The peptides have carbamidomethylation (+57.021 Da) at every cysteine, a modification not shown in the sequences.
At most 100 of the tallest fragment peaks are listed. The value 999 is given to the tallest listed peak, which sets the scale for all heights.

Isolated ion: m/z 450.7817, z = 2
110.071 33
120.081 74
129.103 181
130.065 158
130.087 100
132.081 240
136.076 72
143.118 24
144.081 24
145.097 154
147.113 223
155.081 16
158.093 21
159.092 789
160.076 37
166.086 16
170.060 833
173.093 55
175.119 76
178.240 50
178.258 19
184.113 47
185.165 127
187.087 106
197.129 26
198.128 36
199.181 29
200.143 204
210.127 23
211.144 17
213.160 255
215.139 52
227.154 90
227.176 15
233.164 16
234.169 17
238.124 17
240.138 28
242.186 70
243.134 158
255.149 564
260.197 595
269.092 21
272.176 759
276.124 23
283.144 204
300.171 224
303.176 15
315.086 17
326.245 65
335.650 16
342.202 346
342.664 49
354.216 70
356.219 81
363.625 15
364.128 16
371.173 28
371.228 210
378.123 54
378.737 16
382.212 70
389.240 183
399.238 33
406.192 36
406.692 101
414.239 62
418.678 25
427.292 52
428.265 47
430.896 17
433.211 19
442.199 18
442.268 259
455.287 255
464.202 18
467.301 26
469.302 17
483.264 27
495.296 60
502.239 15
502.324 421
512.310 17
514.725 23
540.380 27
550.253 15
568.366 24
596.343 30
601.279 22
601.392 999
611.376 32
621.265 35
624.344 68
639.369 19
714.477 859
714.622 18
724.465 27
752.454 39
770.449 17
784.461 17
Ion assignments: 129.103 is y1-H2O, 130.087 is y1-NH3, 147.113 is y1, 159.092 is imm(W), 185.165 is LV-CO internal, 213.160 is LV internal, 215.139 is LE-CO internal, 242.186 is y2-H2O, 243.134 is LE internal, 260.197 is y2, 272.176 is a2, 300.171 is b2, 326.245 is LVL internal, 342.202 is VLE internal, 356.219 is LEL internal, 371.228 is y3-H2O, 389.240 is y3, 399.238 is b3, 442.268 is precursor-NH3 2+, 455.287 is LVLE internal, 502.324 is y4, 601.392 is y5, 714.477 is y6
Leading candidate: WLVLELK, 0.99
Mods: none
Theoretical neutral mass: 899.5480 Da
Error: +0.9 ppm
Matched intensity: 61%
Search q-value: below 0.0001
Precursor neutral mass: 899.549 Da

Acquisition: The sample was prepared from Moorella thermoacetica ATCC 39073. Conditions of this sample: strain: ATCC 39073. Protease for the digest: trypsin. Instrument and fragmentation method: Orbitrap Fusion Lumos, HCD.